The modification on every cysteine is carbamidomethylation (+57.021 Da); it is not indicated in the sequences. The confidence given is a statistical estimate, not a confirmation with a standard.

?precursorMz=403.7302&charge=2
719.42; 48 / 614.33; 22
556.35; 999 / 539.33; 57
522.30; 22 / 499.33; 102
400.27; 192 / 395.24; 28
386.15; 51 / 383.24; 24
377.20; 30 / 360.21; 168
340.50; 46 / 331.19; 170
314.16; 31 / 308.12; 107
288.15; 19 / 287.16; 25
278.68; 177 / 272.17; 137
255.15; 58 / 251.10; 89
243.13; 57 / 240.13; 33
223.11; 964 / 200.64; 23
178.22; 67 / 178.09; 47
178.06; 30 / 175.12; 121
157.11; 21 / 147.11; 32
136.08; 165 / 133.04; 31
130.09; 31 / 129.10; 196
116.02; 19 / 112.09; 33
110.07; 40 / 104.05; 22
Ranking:
* SYGVKPR, 60%
* SYVGKPR, 10%
Marked peaks (first sequence):
- y5, 556.35
- a2, 223.11
- y3, 400.27
- y5^2, 278.68
- y6^2, 360.21
- imm(Y), 136.08
- y2, 272.17
- y1, 175.12
- b3, 308.12
- y4, 499.33
- b2, 251.10
- y2-NH3, 255.15
- y5-NH3, 539.33
- y6, 719.42
- imm(R-NH3), 112.09
- y3-NH3, 383.24
- b6-H2O, 614.33
- y1-H2O, 157.11

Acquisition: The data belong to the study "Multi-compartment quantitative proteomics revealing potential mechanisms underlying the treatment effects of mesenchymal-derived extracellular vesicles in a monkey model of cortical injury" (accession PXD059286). The specimen is from Macaca mulatta. Experimental condition: material: depleted plasma; health: cortical injury of primary motor cortex; time: 14 days after injury (before second infusion). The digestion used trypsin. Fragment spectra were generated by HCD and measured on Orbitrap Fusion Lumos.